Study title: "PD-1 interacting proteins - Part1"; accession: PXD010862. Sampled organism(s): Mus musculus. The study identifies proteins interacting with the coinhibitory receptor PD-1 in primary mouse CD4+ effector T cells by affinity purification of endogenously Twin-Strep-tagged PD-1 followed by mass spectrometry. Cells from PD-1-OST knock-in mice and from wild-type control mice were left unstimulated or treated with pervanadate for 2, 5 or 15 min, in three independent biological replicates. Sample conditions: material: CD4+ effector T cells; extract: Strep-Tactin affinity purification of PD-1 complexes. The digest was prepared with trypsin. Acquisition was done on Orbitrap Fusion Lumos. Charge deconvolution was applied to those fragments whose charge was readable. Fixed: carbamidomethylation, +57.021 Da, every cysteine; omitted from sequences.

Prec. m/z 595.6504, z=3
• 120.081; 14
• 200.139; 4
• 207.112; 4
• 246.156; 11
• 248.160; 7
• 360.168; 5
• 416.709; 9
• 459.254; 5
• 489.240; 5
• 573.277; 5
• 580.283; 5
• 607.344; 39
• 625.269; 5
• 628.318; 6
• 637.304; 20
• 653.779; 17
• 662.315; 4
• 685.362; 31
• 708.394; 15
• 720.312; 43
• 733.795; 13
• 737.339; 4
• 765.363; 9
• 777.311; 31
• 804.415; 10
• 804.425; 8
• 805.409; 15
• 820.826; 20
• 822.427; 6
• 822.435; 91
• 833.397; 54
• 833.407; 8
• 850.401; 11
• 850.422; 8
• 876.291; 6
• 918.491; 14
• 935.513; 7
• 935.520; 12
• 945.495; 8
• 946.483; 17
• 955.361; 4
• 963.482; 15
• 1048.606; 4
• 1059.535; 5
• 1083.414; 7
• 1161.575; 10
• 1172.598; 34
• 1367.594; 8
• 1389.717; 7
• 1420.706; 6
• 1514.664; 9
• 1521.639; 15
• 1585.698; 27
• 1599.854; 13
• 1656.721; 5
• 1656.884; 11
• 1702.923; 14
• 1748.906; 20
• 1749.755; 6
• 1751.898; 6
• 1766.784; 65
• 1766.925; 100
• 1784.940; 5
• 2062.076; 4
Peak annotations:
248.16 y2
360.17 b7-H2O++
416.71 b8-H2O++
459.25 y8-H2O++
573.28 b6-NH3
607.34 y5
708.39 y6
720.31 b7-NH3
737.34 b7
804.43 y7-H2O
805.41 y7-NH3
822.43 a8
822.44 y7
833.40 b8-NH3
850.42 b8
918.49 y8-NH3
935.52 y8
945.50 b9-H2O
946.48 b9-NH3
1048.61 y9
1059.54 b10-H2O
1161.58 b11-NH3
1389.72 y12
1420.71 b13-H2O
1599.85 y14
1656.88 y15
1784.94 precursor
Candidate: QGPLHGM(ox)LINTPYVTK [firm]
Mass error: +0.2 ppm
Explained intensity: 43%
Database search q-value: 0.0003
Species: Mus musculus
Observed mass: 1783.929 Da
Stretches of unproven order: P3-L4, H5-M7, P12-V14, T15-K16